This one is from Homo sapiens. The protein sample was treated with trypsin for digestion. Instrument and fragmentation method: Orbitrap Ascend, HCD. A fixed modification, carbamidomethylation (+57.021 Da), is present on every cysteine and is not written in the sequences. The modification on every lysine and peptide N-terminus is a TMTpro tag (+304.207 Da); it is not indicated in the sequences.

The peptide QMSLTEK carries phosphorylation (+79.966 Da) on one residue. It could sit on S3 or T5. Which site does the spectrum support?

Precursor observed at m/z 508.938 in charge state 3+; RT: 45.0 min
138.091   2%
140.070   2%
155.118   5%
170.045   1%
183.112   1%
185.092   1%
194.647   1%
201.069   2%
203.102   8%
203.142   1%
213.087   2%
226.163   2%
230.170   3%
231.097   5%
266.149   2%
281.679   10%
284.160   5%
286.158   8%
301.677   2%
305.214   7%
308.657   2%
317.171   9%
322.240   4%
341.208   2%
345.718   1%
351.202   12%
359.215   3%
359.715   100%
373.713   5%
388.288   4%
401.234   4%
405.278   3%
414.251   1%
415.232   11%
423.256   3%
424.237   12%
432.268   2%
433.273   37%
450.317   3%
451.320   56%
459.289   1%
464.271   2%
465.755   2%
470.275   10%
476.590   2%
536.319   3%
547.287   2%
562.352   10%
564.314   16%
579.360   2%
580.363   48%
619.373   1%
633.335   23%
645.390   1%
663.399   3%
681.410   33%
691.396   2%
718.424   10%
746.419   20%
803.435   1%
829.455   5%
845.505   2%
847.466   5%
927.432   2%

The modification is placed on S3, which gives QMS[+79.9663]LTEK. The modification must be on S3, not on T5, to fit y3^2+ at 341.208 and y3 at 681.410.

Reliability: very high
Peak annotations: y1 at 451.320 | y1^2+ at 226.163 | y2 at 580.363 | y3 at 681.410 | y3^2+ at 341.208 | b1 at 433.273 | b2 at 564.314 | y2-H2O at 562.352 | y2-H2O^2+ at 281.679 | y3-H2O at 663.399 | b2-NH3 at 547.287 | b3-H3PO4 at 633.335 | b4-H3PO4 at 746.419 | b5-H3PO4 at 847.466 | b5-H2O at 927.432 | a1 at 405.278 | a2 at 536.319 | int TE-CO at 203.102 | int TE-H2O at 213.087 | int TE at 231.097 | cleaved tag at 305.214